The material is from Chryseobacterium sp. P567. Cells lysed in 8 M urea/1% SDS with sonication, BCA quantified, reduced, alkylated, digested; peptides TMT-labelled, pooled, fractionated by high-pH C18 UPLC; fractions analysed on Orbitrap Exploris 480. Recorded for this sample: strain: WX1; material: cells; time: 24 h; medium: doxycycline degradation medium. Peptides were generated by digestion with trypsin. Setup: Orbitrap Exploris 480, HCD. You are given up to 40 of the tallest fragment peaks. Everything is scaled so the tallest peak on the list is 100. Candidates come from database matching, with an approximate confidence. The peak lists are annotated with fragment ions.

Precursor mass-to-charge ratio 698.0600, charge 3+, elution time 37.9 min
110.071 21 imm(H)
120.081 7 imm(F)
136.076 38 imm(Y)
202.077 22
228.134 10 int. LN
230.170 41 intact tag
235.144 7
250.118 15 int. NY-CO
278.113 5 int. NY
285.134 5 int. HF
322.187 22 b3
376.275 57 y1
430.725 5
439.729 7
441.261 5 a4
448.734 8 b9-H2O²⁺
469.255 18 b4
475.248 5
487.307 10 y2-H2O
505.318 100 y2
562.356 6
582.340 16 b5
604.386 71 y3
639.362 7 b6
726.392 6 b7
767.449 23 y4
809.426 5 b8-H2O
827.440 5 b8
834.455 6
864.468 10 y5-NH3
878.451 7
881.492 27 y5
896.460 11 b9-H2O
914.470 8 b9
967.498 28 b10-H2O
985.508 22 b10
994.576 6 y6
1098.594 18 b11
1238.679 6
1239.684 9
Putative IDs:
  LAHFIGSTSALLNYVEK[TMT6plex] - near certain
Modifications: a TMT 6/10/11-plex tag on K17
Calculated mass: 2091.1567 Da
Matched intensity: 88%
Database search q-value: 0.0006
Precursor neutral mass: 2091.158 Da